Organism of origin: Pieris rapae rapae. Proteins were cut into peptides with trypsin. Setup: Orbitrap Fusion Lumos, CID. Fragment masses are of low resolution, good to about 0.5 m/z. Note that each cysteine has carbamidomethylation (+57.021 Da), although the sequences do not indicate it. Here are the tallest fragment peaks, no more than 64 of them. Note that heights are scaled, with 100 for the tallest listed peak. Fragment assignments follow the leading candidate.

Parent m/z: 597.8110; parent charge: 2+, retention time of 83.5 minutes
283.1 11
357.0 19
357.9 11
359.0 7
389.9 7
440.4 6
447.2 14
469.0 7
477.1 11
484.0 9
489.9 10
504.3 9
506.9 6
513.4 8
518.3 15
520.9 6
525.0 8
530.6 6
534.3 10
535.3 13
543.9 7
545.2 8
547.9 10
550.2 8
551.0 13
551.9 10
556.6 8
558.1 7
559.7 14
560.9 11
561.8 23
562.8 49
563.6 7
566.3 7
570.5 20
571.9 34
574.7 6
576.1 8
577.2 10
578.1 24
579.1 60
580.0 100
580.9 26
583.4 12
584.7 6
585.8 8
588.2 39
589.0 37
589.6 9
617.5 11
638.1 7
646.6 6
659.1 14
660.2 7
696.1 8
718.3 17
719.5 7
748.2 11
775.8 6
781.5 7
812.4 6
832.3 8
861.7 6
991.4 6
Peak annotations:
  578.1 b5
  718.3 y7
  518.3 y5
  447.2 y4
  748.2 b7
  477.1 b4
  489.9 y9++
  550.2 a5
  991.4 b9
Proposed peptide: DTFLTVAGWGK [0.90]
Modified residues: none; Monoisotopic mass: 1193.6081 Da; Precursor error: -0.5 ppm; Share of listed intensity explained: 13%; Bond coverage: 6 of 10; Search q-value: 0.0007; Source protein: Serine protease like protein (A0A220K8P6); Protein positions: 192-202